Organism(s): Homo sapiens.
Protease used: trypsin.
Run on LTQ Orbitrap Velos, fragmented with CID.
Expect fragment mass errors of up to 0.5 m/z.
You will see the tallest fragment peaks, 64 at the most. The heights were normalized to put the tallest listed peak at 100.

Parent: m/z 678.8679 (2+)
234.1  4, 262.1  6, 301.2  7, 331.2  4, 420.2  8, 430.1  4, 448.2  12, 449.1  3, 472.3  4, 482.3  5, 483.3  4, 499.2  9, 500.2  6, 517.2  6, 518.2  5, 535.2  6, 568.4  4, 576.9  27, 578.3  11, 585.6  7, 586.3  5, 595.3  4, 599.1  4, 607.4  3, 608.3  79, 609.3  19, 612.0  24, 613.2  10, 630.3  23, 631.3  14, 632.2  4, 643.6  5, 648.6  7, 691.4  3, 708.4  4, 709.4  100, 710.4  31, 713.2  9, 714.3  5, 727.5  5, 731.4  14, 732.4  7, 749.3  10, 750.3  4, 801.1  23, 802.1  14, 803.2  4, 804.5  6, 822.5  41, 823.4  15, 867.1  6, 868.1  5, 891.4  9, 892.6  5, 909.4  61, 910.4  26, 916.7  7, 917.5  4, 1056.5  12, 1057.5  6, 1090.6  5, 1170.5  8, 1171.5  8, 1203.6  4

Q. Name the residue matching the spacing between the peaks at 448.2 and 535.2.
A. That is a gap of 87.0, so it matches serine (S) (residue mass 87.0).

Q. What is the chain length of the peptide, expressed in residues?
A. Residue count: 12.

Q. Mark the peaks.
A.
608.3	y5
709.4	y6 +T
822.5	y7 +L
909.4	y8 +S
1056.5	y9 +F
1170.5	y10 +N
301.2	b3 +SVN
448.2	b4 +F
535.2	b5 +S
749.3	b7 +LT
691.4	y6-H2O
891.4	y8-H2O
576.9	y10-H2O(2+)
430.1	b4-H2O
517.2	b5-H2O
630.3	b6-H2O
731.4	b7-H2O
420.2	a4
449.1	b4+i
609.3	y5+i
710.4	y6+i
750.3	b7+i
823.4	y7+i
910.4	y8+i
1057.5	y9+i

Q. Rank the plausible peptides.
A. SVNFSLTPNEIK[Label:13C(6)15N(2)]
Conf.: 99%

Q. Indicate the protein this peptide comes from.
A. Microtubule-associated protein 1B (MAP1B, P46821), residues 1276 to 1287.

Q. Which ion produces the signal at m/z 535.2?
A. The peak at m/z 535.2 is the ion b5, which here means the first 5 residues (SVNFS), charge 1+.